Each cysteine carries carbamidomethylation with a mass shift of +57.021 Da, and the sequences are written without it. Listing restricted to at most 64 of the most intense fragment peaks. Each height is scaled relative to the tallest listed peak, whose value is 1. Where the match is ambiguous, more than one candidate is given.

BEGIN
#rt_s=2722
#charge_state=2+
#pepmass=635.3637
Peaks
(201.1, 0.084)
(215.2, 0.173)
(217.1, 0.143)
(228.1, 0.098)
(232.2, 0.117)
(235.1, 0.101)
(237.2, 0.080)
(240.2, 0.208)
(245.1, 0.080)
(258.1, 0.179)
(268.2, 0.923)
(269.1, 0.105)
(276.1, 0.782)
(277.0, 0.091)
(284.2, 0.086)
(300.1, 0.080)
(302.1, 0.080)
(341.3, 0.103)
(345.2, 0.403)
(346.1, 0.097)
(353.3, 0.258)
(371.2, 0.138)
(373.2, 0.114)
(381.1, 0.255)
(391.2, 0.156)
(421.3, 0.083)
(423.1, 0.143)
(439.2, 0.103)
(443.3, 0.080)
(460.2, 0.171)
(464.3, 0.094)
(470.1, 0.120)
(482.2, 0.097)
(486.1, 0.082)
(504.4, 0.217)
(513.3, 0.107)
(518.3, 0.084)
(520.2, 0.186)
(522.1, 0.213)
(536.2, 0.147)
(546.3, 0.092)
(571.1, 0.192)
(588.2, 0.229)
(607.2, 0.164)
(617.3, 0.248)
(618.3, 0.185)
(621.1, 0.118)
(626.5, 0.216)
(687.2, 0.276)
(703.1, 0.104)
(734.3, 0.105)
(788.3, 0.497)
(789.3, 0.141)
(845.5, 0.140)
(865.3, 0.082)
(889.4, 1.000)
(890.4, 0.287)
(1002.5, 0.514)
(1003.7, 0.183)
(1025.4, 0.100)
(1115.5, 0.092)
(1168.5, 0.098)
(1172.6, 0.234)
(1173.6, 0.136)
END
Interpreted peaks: y2 +GR at 232.2, y3 +I at 345.2, y4 +D at 460.2, y5 +Q at 588.2, y6 +V at 687.2, y7 +T at 788.3, y8 +T at 889.4, y9 +L at 1002.5, y10 +L at 1115.5, y11 +G at 1172.6, b3 +PGL at 268.2, b4 +L at 381.1, b5 +T at 482.2, a3 at 240.2, a4 at 353.3, parent-H2O²⁺ at 626.5, y7+i at 789.3, y8+i at 890.4, y9+i at 1003.7, y11+i at 1173.6
Potential peptides:
#1 PGLLTTVQDIGR (99%)
Monoisotopic mass: 1268.7089 Da; Intensity explained: 51%; Cleavages seen: 10 of 11; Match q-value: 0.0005; Protein: 5-oxoprolinase subunit C (pxpC, Q7WY77); Residues: 6-17; Species: Bacillus subtilis; Precursor neutral mass: 1268.713 Da

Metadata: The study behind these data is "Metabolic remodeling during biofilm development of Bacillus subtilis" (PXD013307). The sample is from Bacillus subtilis subsp. subtilis NCIB 3610 = ATCC 6051 = DSM 10. Sample details: strain: NCIB 3610; material: pellicle biofilm cells; time: 32 h. Enzyme: trypsin. Ions fragmented via HCD. Fragment tolerance: 0.5 m/z.